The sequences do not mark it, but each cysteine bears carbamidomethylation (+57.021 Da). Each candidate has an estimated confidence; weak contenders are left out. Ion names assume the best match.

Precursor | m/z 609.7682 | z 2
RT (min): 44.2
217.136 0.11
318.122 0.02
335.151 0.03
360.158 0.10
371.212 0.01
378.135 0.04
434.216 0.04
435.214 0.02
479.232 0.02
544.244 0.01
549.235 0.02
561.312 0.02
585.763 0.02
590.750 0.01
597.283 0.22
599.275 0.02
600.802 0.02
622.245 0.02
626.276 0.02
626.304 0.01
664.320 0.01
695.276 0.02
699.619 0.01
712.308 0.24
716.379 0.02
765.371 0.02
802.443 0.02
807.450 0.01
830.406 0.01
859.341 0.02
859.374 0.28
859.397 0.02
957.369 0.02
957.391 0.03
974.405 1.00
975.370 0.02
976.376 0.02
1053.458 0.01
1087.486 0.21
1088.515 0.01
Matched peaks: y(2) 335.151 | y(3) 434.216 | y(4) 597.283 | y(5) 712.308 | y(6) 859.374 | y(7) 974.405 | y(8) 1087.486 | y(8)^2 544.244 | b(3) 360.158 | b(5) 622.245 | y(2)-NH3 318.122 | y(5)-NH3 695.276 | y(7)-NH3 957.369 | a(2) 217.136
Possible identities:
  MIDFDYVCR [high]
Calculated monoisotopic mass: 1217.5209 Da | Precursor error: +0.8 ppm | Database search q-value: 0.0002 | Protein: ATP citrate synthase (NEF87_000072, A0ABY6HJT3) | Position in protein: 26-34 | Order not shown by the fragments: C8-R9

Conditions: Species: Candidatus Lokiarchaeum ossiferum. Recorded for this sample: material: formaldehyde-crosslinked cell lysate; treatment: IgG beads (control); extract: immunoprecipitation, on-bead digest. Digestion of the proteins employed trypsin. The instrument used was timsTOF HT.